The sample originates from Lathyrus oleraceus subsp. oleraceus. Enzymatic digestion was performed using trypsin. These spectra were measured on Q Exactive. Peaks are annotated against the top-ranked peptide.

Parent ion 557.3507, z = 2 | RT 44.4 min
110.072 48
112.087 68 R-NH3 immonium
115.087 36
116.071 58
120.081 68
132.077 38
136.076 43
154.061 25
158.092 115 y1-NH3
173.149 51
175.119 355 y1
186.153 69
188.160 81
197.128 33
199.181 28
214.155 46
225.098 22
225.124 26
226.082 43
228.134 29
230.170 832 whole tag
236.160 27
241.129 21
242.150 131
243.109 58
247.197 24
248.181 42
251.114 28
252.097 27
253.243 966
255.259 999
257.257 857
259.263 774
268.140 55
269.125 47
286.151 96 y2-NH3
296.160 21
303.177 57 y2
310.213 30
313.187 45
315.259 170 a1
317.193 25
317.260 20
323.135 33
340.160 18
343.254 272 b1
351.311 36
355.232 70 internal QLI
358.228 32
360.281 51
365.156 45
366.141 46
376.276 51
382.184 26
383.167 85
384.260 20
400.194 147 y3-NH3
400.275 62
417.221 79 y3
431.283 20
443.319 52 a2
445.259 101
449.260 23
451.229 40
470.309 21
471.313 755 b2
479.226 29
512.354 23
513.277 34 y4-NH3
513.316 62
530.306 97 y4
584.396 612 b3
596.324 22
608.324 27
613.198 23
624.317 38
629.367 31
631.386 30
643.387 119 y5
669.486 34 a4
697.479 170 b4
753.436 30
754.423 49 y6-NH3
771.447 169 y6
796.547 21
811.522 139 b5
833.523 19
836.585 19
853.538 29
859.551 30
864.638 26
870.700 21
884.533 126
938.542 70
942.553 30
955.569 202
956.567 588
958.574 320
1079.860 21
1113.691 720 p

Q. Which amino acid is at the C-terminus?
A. Arginine (R).

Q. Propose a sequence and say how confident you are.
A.
1) (tmt)-LQLINQR (0.99)

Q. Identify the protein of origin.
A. Purple acid phosphatase (KIW84_043786, A0A9D5AS75, Pisum sativum), residues 134 to 140.

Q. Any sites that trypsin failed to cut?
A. Count: 0.

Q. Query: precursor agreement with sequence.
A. We calculate m/z 557.3507, so the error is 0.0 ppm.